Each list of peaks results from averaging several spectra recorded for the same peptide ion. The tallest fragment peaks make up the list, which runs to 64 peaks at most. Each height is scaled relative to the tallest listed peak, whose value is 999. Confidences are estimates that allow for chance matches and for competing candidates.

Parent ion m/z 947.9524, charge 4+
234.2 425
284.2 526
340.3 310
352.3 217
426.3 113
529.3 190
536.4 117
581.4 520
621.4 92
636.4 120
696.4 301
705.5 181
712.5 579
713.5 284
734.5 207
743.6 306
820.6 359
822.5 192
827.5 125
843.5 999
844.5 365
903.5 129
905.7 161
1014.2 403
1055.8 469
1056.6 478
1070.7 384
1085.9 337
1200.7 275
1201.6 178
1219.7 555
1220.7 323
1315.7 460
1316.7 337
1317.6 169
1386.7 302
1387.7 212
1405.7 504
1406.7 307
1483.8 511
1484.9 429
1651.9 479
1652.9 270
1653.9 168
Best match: GSAAAIVDHAYYWPHFTHIPAPADEDIMMFTVSK
Assignment confidence: 90%
Modified residues: none; Formula: C175H250N42O49S2; Theoretical neutral mass: 3787.7803 Da
Fragment matches: y2 234.2, y5 581.4, y6 712.5, y7 843.5, y9^2 536.4, y10 1200.7, y11 1315.7, y12 1386.7, y13 1483.8, y15 1651.9, b9 822.5, b11 1056.6, b12 1219.7, b13 1405.7, b15^2 820.6, b5-H2O 340.3, y6 isotope 713.5, y7 isotope 844.5, b12 isotope 1220.7, y11 isotope 1316.7, b13 isotope 1406.7, y13 isotope 1484.9, y15 isotope 1652.9

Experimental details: Origin (species): Zea mays. Acquired with HCD fragmentation. MS2 resolution: low (0.5 m/z tolerance).